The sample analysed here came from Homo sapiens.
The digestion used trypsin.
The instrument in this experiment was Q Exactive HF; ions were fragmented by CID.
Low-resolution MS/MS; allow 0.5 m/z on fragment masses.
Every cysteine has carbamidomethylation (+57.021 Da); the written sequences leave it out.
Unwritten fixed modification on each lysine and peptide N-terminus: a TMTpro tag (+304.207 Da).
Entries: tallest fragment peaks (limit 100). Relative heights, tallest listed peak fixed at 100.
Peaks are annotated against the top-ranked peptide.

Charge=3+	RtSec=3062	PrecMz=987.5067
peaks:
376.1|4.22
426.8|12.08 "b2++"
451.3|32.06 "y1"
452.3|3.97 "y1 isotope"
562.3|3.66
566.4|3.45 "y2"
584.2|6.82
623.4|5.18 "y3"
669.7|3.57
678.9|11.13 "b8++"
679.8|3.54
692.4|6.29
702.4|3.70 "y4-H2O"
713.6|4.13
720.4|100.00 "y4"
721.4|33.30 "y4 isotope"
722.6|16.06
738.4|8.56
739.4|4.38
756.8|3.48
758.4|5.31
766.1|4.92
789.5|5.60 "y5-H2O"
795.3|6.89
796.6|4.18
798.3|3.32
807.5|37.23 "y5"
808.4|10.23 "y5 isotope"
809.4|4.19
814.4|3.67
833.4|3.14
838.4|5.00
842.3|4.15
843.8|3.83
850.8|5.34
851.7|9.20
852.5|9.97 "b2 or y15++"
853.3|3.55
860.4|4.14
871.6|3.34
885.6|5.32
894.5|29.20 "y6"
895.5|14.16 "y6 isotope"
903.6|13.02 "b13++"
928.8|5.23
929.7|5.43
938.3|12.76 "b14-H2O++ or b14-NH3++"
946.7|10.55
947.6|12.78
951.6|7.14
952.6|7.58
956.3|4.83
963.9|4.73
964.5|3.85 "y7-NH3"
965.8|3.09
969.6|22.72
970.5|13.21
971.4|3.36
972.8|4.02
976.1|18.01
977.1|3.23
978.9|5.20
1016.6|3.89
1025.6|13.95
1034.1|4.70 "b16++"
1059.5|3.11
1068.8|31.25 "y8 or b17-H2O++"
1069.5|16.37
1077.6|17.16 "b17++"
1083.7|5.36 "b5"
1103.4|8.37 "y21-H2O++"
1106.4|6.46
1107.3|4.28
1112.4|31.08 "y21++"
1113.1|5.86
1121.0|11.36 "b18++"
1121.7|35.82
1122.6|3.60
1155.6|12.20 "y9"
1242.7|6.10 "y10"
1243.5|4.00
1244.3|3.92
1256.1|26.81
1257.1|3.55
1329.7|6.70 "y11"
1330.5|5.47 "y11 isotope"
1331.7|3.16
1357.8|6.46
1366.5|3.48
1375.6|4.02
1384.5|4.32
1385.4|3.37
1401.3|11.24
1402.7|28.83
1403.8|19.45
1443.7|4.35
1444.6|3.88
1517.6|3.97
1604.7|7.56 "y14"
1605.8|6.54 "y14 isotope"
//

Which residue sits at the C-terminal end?
Lysine, K.

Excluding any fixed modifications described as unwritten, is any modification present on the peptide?
None.

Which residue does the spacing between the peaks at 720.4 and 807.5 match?
The interval measures 87.1 and matches serine (S), residue mass 87.0.

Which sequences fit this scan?
#1 KDSGSSSVSSTSSSSSSSPGDK (prob. 99%)

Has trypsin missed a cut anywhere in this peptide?
Cleavage did not occur after K1; the total is 1.